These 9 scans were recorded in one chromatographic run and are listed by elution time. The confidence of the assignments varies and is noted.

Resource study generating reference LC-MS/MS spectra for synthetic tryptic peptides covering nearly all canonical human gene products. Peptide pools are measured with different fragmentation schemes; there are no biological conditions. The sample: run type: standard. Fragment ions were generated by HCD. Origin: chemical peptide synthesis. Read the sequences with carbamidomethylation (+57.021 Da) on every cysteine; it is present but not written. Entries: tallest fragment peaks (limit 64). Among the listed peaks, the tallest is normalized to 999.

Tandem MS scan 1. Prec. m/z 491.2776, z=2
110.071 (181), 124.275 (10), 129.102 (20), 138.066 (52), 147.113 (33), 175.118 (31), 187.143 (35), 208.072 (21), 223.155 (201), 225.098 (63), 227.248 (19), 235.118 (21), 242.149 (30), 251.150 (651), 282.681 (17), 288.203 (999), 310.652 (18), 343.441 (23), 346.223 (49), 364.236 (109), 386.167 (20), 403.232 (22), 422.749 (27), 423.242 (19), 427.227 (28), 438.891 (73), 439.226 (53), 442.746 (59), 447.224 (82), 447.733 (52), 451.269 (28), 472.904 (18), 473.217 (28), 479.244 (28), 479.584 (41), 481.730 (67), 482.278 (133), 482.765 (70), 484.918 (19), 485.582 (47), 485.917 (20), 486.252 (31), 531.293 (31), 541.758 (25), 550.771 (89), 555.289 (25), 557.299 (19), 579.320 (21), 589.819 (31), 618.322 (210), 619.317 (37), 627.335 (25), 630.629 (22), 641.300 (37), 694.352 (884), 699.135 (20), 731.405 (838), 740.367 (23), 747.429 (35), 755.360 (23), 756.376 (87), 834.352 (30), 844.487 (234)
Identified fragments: y1 175.118, y2 288.203, y3 403.232, y4 531.293, y5 618.322, y6 731.405, y7 844.487, y7²⁺ 422.749, b2 251.150, b3 364.236, b4 451.269, b5 579.320, b6 694.352, b3-H2O 346.223, a2 223.155, precursor-H2O²⁺ 482.278, precursor-NH3²⁺ 482.765, Imm-H 110.071
Candidate: HLISQDLR, 0.99

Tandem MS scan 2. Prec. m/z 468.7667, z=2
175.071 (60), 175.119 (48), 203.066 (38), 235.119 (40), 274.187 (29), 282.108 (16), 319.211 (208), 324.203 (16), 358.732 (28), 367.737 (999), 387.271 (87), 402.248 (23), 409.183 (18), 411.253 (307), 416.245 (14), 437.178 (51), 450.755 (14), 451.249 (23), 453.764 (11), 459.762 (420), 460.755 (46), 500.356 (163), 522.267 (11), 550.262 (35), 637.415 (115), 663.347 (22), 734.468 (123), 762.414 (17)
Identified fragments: y1 175.119, y2 274.187, y3 387.271, y4 500.356, y5 637.415, y5²⁺ 319.211, y6 734.468, y6²⁺ 367.737, y7²⁺ 411.253, b2 203.066, b4 437.178, b5 550.262, b6 663.347, b7 762.414, y7-H2O²⁺ 402.248, b3-H2O 282.108, a2 175.071, a4 409.183, a5 522.267, precursor-H2O²⁺ 459.762, PH internal 235.119
Candidate: DSPHLLVR, 0.99

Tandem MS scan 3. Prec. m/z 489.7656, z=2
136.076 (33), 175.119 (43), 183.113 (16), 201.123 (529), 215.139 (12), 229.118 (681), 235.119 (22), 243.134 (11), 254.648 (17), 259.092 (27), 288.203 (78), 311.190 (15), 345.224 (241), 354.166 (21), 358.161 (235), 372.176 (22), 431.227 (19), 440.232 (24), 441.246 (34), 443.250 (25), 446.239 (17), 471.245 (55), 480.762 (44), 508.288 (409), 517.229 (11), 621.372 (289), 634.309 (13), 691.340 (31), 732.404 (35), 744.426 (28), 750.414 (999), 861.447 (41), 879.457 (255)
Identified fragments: y1 175.119, y2 288.203, y3 345.224, y4 508.288, y4²⁺ 254.648, y5 621.372, y5²⁺ 311.190, y6 750.414, y7 879.457, y7²⁺ 440.232, b2 229.118, b3 358.161, b4 471.245, b5 634.309, y6-H2O 732.404, y7-H2O 861.447, y7-H2O²⁺ 431.227, a2 201.123, a4 443.250, precursor-H2O²⁺ 480.762, EL-CO internal 215.139, EL internal 243.134, EE internal 259.092, EEL-H2O internal 354.166, EEL internal 372.176, Imm-Y 136.076
Candidate: VEELYGLR, 0.99

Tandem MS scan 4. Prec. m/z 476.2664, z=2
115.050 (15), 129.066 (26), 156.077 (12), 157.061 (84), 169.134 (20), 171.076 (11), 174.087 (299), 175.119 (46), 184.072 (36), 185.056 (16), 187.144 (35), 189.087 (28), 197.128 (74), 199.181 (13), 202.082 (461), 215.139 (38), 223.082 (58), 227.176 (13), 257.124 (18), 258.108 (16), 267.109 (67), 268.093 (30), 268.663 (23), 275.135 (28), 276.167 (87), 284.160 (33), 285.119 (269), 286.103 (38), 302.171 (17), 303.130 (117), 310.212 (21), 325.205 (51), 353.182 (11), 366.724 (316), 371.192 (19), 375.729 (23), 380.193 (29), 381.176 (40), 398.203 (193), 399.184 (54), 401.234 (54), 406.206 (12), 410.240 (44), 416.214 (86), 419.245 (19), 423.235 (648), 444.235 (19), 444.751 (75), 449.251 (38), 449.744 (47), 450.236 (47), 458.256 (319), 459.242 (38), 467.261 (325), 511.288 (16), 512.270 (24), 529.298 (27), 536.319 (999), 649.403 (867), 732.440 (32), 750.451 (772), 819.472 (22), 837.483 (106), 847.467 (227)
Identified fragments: y1 175.119, y2 276.167, y3 423.235, y4 536.319, y4²⁺ 268.663, y5 649.403, y5²⁺ 325.205, y6 750.451, y6²⁺ 375.729, y7 837.483, y7²⁺ 419.245, b2 202.082, b3 303.130, b4 416.214, b5 529.298, y3-NH3 406.206, y6-H2O 732.440, y6-H2O²⁺ 366.724, y7-H2O 819.472, y7-H2O²⁺ 410.240, b2-H2O 184.072, b2-NH3 185.056, b3-H2O 285.119, b3-NH3 286.103, b4-H2O 398.203, b4-NH3 399.184, b5-H2O 511.288, b5-NH3 512.270, a2 174.087, a3 275.135, precursor-H2O²⁺ 467.261, ST-H2O internal 171.076, TL-CO internal 187.144, ST internal 189.087, TL-H2O internal 197.128, LI-CO internal 199.181, TL internal 215.139, LI internal 227.176, STL-H2O internal 284.160, STL internal 302.171
Candidate: NSTLIFTR, 0.99

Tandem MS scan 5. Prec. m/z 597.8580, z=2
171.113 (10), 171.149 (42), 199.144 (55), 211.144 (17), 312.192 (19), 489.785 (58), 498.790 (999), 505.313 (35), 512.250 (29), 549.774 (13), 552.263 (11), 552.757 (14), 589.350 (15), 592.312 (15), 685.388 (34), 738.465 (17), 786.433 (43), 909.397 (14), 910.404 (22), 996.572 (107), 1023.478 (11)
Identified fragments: y6 685.388, y7 786.433, y9 996.572, y9²⁺ 498.790, b2 199.144, y9-H2O²⁺ 489.785, a2 171.149, precursor-NH3²⁺ 589.350, PL internal 211.144, PLT internal 312.192
Candidate: VVPLTPEQALK, 0.90

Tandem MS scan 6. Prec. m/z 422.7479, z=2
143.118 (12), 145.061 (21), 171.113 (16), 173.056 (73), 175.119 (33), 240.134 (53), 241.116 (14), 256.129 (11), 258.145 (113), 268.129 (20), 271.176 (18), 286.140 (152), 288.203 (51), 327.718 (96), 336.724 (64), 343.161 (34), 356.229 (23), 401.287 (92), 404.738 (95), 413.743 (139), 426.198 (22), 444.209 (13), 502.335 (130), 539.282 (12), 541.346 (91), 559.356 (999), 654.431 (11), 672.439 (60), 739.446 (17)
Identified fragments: y1 175.119, y2 288.203, y3 401.287, y4 502.335, y5 559.356, y6 672.439, y6²⁺ 336.724, b2 173.056, b3 286.140, b4 343.161, b5 444.209, y2-NH3 271.176, y5-H2O 541.346, y6-H2O 654.431, y6-H2O²⁺ 327.718, y7-H2O²⁺ 356.229, b3-H2O 268.129, b5-H2O 426.198, b6-H2O 539.282, a2 145.061, a3 258.145, precursor-H2O²⁺ 413.743, GL-CO internal 143.118, GL internal 171.113
Candidate: DGLGTILR, 0.99

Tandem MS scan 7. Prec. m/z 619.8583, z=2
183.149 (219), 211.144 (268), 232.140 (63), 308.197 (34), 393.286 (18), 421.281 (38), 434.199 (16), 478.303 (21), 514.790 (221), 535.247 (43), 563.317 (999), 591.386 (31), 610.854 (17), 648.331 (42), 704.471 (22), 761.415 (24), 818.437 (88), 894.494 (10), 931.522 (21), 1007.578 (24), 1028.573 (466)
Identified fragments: y2 232.140, y4 434.199, y5 535.247, y6 648.331, y7 761.415, y8 818.437, y9 931.522, y10 1028.573, y10²⁺ 514.790, y11²⁺ 563.317, b2 211.144, b3 308.197, b4 421.281, b5 478.303, b6 591.386, b7 704.471, b10 1007.578, a2 183.149, a4 393.286, precursor-H2O²⁺ 610.854
Candidate: LPPIGLLTSDGR, 0.99

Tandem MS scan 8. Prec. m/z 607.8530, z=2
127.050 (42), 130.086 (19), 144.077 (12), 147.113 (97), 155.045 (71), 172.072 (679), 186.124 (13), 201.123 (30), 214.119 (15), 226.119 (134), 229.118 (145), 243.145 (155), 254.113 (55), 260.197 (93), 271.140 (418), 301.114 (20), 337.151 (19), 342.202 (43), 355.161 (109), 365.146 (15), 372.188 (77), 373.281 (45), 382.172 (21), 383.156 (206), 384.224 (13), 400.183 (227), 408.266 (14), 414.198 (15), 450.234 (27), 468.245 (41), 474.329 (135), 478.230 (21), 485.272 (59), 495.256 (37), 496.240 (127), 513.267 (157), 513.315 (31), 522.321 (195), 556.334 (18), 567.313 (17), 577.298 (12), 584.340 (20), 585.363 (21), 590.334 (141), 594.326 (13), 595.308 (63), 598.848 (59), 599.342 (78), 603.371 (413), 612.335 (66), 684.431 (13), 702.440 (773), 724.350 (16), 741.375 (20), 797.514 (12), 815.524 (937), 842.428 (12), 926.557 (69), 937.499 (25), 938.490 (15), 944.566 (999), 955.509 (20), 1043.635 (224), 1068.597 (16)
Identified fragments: y1 147.113, y2 260.197, y3 373.281, y4 474.329, y5 603.371, y6 702.440, y7 815.524, y7²⁺ 408.266, y8 944.566, y9 1043.635, y9²⁺ 522.321, b2 172.072, b3 271.140, b4 400.183, b5 513.267, b6 612.335, b7 741.375, b8 842.428, b9 955.509, b10 1068.597, y1-NH3 130.086, y5-H2O 585.363, y6-H2O 684.431, y7-H2O 797.514, y8-H2O 926.557, y9-H2O²⁺ 513.315, b2-NH3 155.045, b3-NH3 254.113, b4-H2O 382.172, b4-NH3 383.156, b5-H2O 495.256, b5-NH3 496.240, b6-H2O 594.326, b6-NH3 595.308, b7-NH3 724.350, b9-H2O 937.499, b9-NH3 938.490, a2 144.077, a3 243.145, a4 372.188, a5 485.272, a6 584.340, precursor-H2O²⁺ 598.848, precursor-NH3²⁺ 599.342, NV-CO internal 186.124, VE-CO internal 201.123, NV internal 214.119, VE internal 229.118, VEL internal 342.202
Candidate: GNVELVETLLK, 0.99

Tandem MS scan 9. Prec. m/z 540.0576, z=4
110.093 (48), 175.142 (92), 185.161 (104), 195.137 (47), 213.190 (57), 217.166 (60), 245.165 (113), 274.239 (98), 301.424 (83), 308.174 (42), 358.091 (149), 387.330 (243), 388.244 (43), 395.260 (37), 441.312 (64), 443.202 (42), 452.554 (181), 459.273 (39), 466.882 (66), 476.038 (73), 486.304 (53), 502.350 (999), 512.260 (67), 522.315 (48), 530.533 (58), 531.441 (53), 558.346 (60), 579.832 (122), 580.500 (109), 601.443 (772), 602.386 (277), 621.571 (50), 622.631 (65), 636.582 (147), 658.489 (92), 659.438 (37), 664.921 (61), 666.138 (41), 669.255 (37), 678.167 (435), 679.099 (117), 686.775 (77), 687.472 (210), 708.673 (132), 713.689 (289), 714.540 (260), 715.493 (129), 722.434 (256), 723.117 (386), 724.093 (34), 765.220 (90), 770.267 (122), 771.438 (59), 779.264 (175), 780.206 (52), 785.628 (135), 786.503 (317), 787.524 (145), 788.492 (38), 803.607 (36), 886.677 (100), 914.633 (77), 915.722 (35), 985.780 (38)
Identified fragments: b3 308.174
Candidate: HGLSYEVKPFLTALVDIVR, 0.60